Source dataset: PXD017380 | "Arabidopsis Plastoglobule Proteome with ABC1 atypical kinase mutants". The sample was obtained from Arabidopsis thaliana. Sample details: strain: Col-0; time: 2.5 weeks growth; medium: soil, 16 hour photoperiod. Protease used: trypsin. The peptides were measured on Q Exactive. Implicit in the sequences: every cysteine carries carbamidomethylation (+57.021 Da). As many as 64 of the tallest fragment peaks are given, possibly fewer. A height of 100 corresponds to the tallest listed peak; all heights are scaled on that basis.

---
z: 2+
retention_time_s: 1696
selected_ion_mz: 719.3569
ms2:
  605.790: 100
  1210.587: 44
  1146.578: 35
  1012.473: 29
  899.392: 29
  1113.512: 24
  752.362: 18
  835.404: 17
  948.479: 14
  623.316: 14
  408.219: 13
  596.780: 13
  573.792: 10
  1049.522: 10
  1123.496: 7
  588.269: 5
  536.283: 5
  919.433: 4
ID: LNPTLM[+15.9949]ESQNFK - 99%
Mods: oxidation on M6
Monoisotopic mass: 1436.6970 Da
Cleavages seen: 8 of 11
Residues whose order the peaks leave open: L1-N2, N10-K12
Fragment assignments: 408.219 (y3), 536.283 (y4), 573.792 (y10-CH4SO^2), 588.269 (PTLM[+15.9949]E internal), 596.780 (y10-H2O^2), 605.790 (y10^2), 623.316 (y5), 752.362 (y6), 899.392 (y7), 948.479 (y8-CH4SO), 1012.473 (y8), 1049.522 (y9-CH4SO), 1113.512 (y9), 1146.578 (y10-CH4SO), 1210.587 (y10)